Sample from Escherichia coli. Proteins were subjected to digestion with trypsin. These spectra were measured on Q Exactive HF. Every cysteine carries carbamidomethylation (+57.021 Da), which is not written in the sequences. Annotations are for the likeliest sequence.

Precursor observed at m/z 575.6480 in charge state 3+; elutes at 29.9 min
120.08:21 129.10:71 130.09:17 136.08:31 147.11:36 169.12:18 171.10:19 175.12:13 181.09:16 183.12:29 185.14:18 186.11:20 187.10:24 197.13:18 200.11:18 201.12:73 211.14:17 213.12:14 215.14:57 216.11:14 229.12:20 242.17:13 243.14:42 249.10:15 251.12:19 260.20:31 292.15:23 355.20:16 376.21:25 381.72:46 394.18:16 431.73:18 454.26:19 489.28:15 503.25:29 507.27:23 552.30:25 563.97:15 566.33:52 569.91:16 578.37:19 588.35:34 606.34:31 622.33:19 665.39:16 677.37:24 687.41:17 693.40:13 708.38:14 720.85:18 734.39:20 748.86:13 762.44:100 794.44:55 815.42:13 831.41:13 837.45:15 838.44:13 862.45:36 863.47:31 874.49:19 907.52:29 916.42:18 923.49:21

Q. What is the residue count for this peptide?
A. Residues: 16.

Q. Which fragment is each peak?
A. 147.11 -> y1 | 260.20 -> y2 | 552.30 -> y4 | 665.39 -> y5 | 762.44 -> y6 | 381.72 -> y6²⁺ | 394.18 -> b4 | 507.27 -> b5 | 606.34 -> b6 | 677.37 -> b7 | 734.39 -> b8 | 862.45 -> b9 | 431.73 -> b9²⁺ | 503.25 -> internal-PLYE | 136.08 -> imm. Y

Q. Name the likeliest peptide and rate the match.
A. AQGHIVAGQTPLYEIK
ID confidence: firm

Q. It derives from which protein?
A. PTS system N-acetylglucosamine-specific EIICBA component (nagE, P09323), residues 632 to 647.

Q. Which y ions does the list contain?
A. y1, y2, y4, y5 and y6.

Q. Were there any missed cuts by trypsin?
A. It has none.